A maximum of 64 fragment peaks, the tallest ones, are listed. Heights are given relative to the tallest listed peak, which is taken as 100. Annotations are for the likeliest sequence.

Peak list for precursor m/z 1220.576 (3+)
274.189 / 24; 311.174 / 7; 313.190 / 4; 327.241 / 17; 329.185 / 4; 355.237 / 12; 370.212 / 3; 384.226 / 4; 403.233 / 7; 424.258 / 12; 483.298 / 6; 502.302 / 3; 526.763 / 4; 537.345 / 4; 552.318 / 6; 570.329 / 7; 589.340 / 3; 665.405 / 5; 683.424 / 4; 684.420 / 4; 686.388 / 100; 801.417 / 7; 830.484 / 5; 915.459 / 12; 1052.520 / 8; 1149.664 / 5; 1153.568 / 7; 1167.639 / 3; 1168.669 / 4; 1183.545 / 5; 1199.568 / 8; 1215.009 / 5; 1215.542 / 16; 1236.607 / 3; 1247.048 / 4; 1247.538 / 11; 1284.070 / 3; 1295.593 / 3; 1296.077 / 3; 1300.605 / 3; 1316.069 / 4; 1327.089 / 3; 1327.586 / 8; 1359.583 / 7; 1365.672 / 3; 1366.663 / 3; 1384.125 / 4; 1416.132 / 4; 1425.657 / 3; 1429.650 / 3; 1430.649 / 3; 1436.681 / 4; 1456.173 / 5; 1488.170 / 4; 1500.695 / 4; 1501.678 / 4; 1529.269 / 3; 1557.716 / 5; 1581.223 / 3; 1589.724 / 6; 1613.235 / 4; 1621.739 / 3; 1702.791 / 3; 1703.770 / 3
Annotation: 274.19 = y2 +VR, 403.23 = y3 +E, 502.30 = y4 +V, 589.34 = y5 +S, 686.39 = y6 +P, 801.42 = y7 +D, 915.46 = y8 +N, 1052.52 = y9 +H, 526.76 = y9^2, 1153.57 = y10 +T, 1300.61 = y11 +M[+15.9949], 1429.65 = y12 +E, 1500.70 = y13 +A, 1247.05 = y22^2, 355.24 = b4, 483.30 = b5 +Q, 570.33 = b6 +S, 830.48 = b8 +IF, 1236.61 = y11-CH4SO, 1436.68 = y13-CH4SO, 552.32 = b6-H2O, 665.41 = b7-H2O, 1295.59 = b24-H2O^2, 327.24 = a4, 311.17 = int IQS-H2O, 313.19 = int AIQ, 329.19 = int IQS, 384.23 = int AAIQ, 1430.65 = y12 iso1
Proposed sequence: VAAIQSIFISHPTGEMM[+15.9949]QAMAEM[+15.9949]THNDPSVEVR (prob. 0.45); alternatively VAAIQSIFISHPTGEM[+15.9949]MQAMAEM[+15.9949]THNDPSVEVR (prob. 0.40); alternatively VAAIQSIFISHPTGEMMQAM[+15.9949]AEM[+15.9949]THNDPSVEVR (prob. 0.15)
The fragments leave the site open.

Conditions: Species sampled: Bombyx mori. Cryo-milled whole animals lysed in LDS/DTT, short NuPAGE gel run, in-gel trypsin digestion, C18 StageTips; 50 cm C18 nanoLC, Orbitrap Exploris 480, positive mode, top-20 DDA; MaxQuant LFQ. Sample conditions: material: whole animal; time: egg, freshly laid (white); stage: egg. Digestion protease: trypsin. Note that the data were acquired on Orbitrap Exploris 480 with HCD fragmentation.